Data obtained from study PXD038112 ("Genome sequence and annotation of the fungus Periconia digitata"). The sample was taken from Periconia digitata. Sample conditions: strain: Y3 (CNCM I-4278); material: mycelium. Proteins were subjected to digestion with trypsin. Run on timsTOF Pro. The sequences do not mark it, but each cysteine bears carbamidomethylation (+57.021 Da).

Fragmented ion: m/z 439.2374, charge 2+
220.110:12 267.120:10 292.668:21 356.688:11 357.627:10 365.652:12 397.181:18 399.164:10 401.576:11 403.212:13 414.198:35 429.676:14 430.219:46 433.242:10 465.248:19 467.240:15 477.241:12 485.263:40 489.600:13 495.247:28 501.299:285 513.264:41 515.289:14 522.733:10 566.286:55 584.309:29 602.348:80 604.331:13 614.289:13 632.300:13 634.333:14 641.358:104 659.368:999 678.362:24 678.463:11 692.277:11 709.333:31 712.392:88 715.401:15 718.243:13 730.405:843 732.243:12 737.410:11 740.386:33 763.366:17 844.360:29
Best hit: FAGTPSAVK
Chance of being right: 99%
Monoisotopic mass: 876.4705 Da; Precursor error: -11.7 ppm; Share of listed intensity explained: 77%; Backbone bonds with an ion: 5 of 8; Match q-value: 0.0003; Taxon: Periconia digitata; Neutral mass: 876.460 Da; Residues whose order the peaks leave open: P5-A7, V8-K9
Peak assignments: 659.368 = y7, 730.405 = y8, 501.299 = y5, 641.358 = y7-H2O, 712.392 = y8-H2O, 602.348 = y6, 614.289 = b7-H2O, 632.300 = b7